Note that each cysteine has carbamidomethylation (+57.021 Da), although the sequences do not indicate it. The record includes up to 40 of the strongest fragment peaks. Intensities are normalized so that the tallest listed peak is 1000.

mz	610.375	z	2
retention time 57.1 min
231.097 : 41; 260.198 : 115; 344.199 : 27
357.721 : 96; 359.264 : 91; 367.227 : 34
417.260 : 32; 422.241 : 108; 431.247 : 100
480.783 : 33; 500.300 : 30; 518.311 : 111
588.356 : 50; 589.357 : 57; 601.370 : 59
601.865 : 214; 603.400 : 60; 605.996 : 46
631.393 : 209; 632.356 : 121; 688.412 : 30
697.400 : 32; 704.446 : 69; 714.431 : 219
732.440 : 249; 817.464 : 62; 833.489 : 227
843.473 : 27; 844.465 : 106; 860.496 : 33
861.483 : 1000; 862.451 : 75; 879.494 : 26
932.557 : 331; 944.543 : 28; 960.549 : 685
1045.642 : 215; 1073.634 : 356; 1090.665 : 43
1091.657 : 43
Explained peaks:
  260.20 y2 +LK
  359.26 y3 +V
  589.36 y5 +TE
  417.26 b3 +RLF
  518.31 b4 +T
  631.39 b5 +L
  732.44 b6 +T
  861.48 b7 +E
  431.25 b7(2+)
  960.55 b8 +V
  480.78 b8(2+)
  1073.63 b9 +L
  932.56 y8-18
  1045.64 y9-18
  500.30 b4-18
  714.43 b6-18
  357.72 b6-18(2+)
  843.47 b7-18
  844.47 b7-17
  422.24 b7-18(2+)
  603.40 a5
  704.45 a6
  833.49 a7
  601.37 p-18(2+)
  601.87 p-17(2+)
  231.10 internal-TE
Top hit: RLFTLTEVLK - near certain
PTMs: none
Formula: C57H98N14O15
Monoisotopic mass: 1218.7336 Da
Cleavages seen: 7 of 9
Measured neutral mass: 1218.735 Da

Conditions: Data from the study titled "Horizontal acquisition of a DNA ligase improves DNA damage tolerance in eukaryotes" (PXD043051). Biological source: Adineta vaga. Digestion: trypsin. The instrument was timsTOF Pro.